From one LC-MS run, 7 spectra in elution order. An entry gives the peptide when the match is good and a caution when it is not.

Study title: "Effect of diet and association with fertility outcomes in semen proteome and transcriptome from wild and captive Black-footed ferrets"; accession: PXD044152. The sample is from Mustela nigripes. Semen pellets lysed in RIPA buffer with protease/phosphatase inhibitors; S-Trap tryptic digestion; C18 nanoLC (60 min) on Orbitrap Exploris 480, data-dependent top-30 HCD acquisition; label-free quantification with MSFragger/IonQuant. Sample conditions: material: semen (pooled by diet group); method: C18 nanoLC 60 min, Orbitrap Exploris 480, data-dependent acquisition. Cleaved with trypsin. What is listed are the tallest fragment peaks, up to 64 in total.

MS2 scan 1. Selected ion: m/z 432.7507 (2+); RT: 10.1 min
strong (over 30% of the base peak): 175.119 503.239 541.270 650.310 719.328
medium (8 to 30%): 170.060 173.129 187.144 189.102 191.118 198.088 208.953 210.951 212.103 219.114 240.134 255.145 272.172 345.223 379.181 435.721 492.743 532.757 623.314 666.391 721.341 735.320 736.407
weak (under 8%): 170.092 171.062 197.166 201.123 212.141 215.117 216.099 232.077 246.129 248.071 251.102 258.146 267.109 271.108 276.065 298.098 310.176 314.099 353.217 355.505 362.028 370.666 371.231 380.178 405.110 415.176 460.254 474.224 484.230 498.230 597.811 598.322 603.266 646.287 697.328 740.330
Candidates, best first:
* KLYDVAR (probable)
Precursor error: +0.4 ppm
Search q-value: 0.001
Peak labels: 175.119 -> y(1) | 623.314 -> y(5) | 736.407 -> y(6) | 345.223 -> y(3) | 310.176 -> b(5)(2+) | 460.254 -> y(4)
Further peaks fit a co-eluting peptide: GSAFAC[+57.0215]PR (2+), giving 216.099 -> b(3) | 272.172 -> y(2) | 503.239 -> y(4) | 650.310 -> y(5) | 721.341 -> y(6)

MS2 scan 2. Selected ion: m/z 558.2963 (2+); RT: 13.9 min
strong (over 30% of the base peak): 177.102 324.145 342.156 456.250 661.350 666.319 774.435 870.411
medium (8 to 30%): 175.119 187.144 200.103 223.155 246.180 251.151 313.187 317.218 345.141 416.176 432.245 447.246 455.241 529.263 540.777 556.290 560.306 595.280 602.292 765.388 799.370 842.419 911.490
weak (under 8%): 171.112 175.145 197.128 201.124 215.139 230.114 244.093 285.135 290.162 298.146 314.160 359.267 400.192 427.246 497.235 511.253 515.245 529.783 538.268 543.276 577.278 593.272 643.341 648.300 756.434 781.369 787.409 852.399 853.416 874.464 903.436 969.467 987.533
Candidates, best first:
* GFHLTQDAVK (confident)
Precursor error: +0.8 ppm
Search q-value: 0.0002
Peak labels: 342.156 -> b(3) | 774.435 -> y(7) | 661.350 -> y(6) | 456.250 -> y(8)(2+) | 324.145 -> b(3)-H2O | 870.411 -> b(8) | 177.102 -> a(2) | 799.370 -> b(7) | 251.151 -> int HL | 246.180 -> y(2) | 317.218 -> y(3) | 455.241 -> b(4) | 223.155 -> int HL-CO | 416.176 -> int TQDA | 911.490 -> y(8) | 432.245 -> y(4) | 345.141 -> int TQD | 556.290 -> b(5) | 842.419 -> a(8) | 447.246 -> y(8)-H2O(2+) | 187.144 -> int LT-CO | 560.306 -> y(5) | 215.139 -> int LT | 230.114 -> int TQ | 852.399 -> b(8)-H2O | 969.467 -> b(9) | 285.135 -> int FH | 538.268 -> b(5)-H2O | 171.112 -> int AV | 529.783 -> y(9)(2+) | 400.192 -> b(7)(2+) | 781.369 -> b(7)-H2O | 244.093 -> int QD | 427.246 -> a(4) | 756.434 -> y(7)-H2O | 314.160 -> a(3) | 543.276 -> y(5)-NH3 | 197.128 -> int LT-H2O | 643.341 -> y(6)-H2O

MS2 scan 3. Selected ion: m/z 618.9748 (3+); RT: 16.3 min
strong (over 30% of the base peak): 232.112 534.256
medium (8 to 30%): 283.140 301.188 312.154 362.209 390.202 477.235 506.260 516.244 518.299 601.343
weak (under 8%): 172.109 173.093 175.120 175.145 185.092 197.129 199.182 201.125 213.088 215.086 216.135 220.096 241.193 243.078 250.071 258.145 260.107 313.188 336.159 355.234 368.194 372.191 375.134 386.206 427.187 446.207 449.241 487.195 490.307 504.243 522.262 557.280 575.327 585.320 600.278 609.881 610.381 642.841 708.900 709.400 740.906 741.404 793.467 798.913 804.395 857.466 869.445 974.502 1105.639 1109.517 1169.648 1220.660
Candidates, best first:
* C[+57.0215]VDPVDPSKPVM[+15.9949]VNPGK (probable)
Precursor error: +0.5 ppm
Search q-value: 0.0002
Peak labels: 232.112 -> a(2) | 301.188 -> y(3) | 375.134 -> b(3) | 585.320 -> y(11)(2+) | 857.466 -> y(8) | 260.107 -> b(2) | 1169.648 -> y(11) | 793.467 -> y(8)-CH4SO | 741.404 -> y(14)(2+)+i | 740.906 -> y(14)(2+) | 1105.639 -> y(11)-CH4SO | 709.400 -> y(14)-CH4SO(2+)+i | 372.191 -> y(7)-NH3(2+) | 642.841 -> y(12)(2+) | 708.900 -> y(14)-CH4SO(2+)

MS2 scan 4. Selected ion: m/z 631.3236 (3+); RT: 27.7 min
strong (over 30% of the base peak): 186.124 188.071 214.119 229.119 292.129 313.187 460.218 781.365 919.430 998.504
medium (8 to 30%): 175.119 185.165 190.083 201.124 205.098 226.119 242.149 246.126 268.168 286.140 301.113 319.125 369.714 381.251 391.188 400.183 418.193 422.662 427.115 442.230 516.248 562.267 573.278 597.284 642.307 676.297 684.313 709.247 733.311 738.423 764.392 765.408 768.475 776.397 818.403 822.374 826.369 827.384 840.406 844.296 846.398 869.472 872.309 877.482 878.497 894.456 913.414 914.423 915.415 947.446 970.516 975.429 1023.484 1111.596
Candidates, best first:
* VLSRPNAMELPSMYQR (confident)
Precursor error: +2.4 ppm
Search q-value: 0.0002
Peak labels: 781.365 -> y(6) | 998.504 -> b(9) | 684.313 -> y(5) | 738.423 -> b(7) | 175.119 -> y(1) | 970.516 -> a(9) | 391.188 -> y(6)(2+) | 1111.596 -> b(10) | 597.284 -> y(4) | 840.406 -> y(14)(2+) | 185.165 -> a(2) | 268.168 -> b(5)-H2O(2+) | 894.456 -> y(7) | 369.714 -> b(7)(2+) | 869.472 -> b(8) | 1023.484 -> y(8)

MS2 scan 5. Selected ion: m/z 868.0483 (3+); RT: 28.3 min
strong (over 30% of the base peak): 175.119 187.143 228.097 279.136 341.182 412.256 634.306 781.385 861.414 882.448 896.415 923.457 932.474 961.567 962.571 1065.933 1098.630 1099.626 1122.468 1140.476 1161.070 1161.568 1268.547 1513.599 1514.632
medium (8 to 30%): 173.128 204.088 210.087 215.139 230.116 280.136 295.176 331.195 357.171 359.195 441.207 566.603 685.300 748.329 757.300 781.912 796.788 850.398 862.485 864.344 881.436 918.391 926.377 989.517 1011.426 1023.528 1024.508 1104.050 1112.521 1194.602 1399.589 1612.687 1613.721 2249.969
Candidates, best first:
* GSTLLC[+57.0215]TQEVNMQEDDFGNC[+57.0215]KR (confident)
Precursor error: -1.0 ppm
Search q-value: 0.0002
Peak labels: 228.097 -> b(3)-H2O | 1513.599 -> y(12) | 1065.933 -> y(17)(2+) | 781.385 -> y(6) | 175.119 -> y(1) | 1140.476 -> y(9) | 1268.547 -> y(10) | 634.306 -> y(5) | 1122.468 -> y(18)(2+) | 341.182 -> b(4)-H2O | 896.415 -> y(7) | 861.414 -> b(8) | 1399.589 -> y(11) | 1011.426 -> y(8) | 1612.687 -> y(13) | 331.195 -> a(4) | 757.300 -> y(12)(2+) | 359.195 -> b(4) | 926.377 -> y(15)-H2O(2+)

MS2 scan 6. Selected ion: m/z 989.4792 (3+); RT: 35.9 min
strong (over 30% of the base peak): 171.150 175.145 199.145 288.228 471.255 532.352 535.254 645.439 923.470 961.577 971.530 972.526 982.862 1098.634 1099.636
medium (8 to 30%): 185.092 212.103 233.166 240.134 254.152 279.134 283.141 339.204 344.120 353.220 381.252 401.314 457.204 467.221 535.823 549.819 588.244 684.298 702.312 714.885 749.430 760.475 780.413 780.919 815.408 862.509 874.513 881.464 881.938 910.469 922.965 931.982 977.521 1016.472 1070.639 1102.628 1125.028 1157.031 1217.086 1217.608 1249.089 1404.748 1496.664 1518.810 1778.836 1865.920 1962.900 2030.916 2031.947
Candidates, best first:
* VVISAPSPNAPTFVMGVNEKDYDPGSM[+15.9949]K (possible)
Peak labels: 535.254 -> y(5) | 199.145 -> b(2) | 471.255 -> y(5)-CH4SO | 171.150 -> a(2) | 1157.031 -> y(21)(2+) | 381.252 -> b(4)-H2O | 1125.028 -> y(21)-CH4SO(2+) | 2030.916 -> y(18)

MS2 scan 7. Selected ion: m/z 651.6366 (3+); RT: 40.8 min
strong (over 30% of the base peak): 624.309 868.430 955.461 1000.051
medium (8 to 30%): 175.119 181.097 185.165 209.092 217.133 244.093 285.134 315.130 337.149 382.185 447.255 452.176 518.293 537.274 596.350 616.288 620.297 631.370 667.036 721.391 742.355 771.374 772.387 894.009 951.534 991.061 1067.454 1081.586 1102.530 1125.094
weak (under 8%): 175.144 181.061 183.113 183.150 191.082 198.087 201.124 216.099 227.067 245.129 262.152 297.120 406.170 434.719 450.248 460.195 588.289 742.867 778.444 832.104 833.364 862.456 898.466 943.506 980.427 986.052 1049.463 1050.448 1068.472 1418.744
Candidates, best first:
* EPQDPFHFSPFSSFQR (confident)
Precursor error: +1.4 ppm
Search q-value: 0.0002
Peak labels: 624.309 -> y(5) | 868.430 -> y(7) | 955.461 -> y(8) | 337.149 -> b(3)-H2O | 1102.530 -> y(9) | 209.092 -> b(2)-H2O | 771.374 -> y(6) | 382.185 -> int PFH | 452.176 -> b(4)-H2O | 537.274 -> y(4) | 1067.454 -> b(9)-H2O | 620.297 -> y(10)(2+) | 616.288 -> int PFHFS | 742.355 -> y(12)(2+) | 175.119 -> y(1) | 450.248 -> y(3) | 833.364 -> b(7)-H2O | 980.427 -> b(8)-H2O | 434.719 -> y(7)(2+)
Further peaks fit a co-eluting peptide: AKDINQEVYNFLATAGAK (3+), giving 447.255 -> y(5) | 518.293 -> y(6) | 778.444 -> y(8) | 898.466 -> b(8)